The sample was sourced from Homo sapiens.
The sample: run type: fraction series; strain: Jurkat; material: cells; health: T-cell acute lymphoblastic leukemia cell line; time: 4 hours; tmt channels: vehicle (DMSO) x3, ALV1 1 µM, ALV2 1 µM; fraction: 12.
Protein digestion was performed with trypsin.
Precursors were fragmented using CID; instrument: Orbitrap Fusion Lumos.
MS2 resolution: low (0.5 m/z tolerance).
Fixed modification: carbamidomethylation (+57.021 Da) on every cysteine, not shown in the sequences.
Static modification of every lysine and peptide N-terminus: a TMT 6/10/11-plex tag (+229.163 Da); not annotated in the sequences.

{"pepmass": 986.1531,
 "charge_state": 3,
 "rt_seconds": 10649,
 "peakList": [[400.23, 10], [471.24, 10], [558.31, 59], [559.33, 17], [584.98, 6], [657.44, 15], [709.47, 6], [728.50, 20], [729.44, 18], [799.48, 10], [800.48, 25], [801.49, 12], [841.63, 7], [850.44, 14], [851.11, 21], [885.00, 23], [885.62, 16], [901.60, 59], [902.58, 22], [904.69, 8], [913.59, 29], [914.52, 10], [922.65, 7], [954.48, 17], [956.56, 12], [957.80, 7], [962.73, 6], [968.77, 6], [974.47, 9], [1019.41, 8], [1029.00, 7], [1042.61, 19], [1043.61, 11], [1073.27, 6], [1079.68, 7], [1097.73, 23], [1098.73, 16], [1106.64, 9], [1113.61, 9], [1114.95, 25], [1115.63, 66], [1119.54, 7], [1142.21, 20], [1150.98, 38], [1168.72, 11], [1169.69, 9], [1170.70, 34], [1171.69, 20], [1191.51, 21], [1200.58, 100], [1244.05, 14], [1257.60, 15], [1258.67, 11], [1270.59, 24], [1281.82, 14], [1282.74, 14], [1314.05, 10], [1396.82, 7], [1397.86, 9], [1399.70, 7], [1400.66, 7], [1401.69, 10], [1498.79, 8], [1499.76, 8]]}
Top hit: VEAAEATPVALDSDTSGAENAAVSAMLH
Estimated probability: 0.99
Runners-up: none close
Modifications: only the fixed ones
Molecular formula: C121[13C]4H203N32[15N]O47S
Calculated mass: 2955.4334 Da
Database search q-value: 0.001
Protein match: Coiled-coil domain-containing protein 97 (CCDC97, Q96F63)
Protein positions: 41-68
Measured neutral mass: 2955.437 Da
Cleavage: one end was not made by the enzyme
Matched peaks:
  400.23 y3
  471.24 y4
  558.31 y5
  657.44 y6
  728.50 y7
  799.48 y8
  913.59 y9
  1042.61 y10
  1113.61 y11
  1170.70 y12
  1257.60 y13
  901.60 b7
  1097.73 b9
  1168.72 b10
  584.98 b10²⁺
  1281.82 b11
  1396.82 b12
  850.44 b15²⁺
  922.65 b17²⁺
  1150.98 b22²⁺
  1200.58 b23²⁺
  1244.05 b24²⁺
  841.63 b15-H2O²⁺
  885.00 b16-H2O²⁺
  1114.95 y23²⁺ or b21²⁺
  559.33 y5 iso1
  902.58 b7 iso1
  914.52 y9 iso1
  1043.61 y10 iso1
  1098.73 b9 iso1
  1169.69 b10 iso1
  1171.69 y12 iso1
  1258.67 y13 iso1
  1282.74 b11 iso1